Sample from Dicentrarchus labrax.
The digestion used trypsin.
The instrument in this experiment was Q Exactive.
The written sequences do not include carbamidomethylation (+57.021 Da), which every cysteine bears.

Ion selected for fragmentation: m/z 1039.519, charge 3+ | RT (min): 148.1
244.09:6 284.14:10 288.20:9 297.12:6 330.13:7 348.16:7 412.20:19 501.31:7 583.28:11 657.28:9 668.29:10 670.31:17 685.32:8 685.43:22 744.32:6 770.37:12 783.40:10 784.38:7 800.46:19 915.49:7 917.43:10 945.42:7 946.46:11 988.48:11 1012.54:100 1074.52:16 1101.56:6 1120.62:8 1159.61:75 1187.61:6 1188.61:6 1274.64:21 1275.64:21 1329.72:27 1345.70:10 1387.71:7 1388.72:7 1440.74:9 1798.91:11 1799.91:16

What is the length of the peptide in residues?
29 residues long.

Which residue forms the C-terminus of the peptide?
Arginine, written R.

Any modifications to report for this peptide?
No, none.

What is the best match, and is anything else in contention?
#1 VDDAQQLFALSAAAEEQGIFPDDLANVIR	secure, 99%

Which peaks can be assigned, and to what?
y2 at 288.20, y4 at 501.31, y6 at 685.43, y7 at 800.46, y8 at 915.49, y9 at 1012.54, y10 at 1159.61, y12 at 1329.72, b3 at 330.13, b6 at 657.28, b7 at 770.37, b8 at 917.43, b9 at 988.48, b10 at 1101.56, y13-NH3 at 1440.74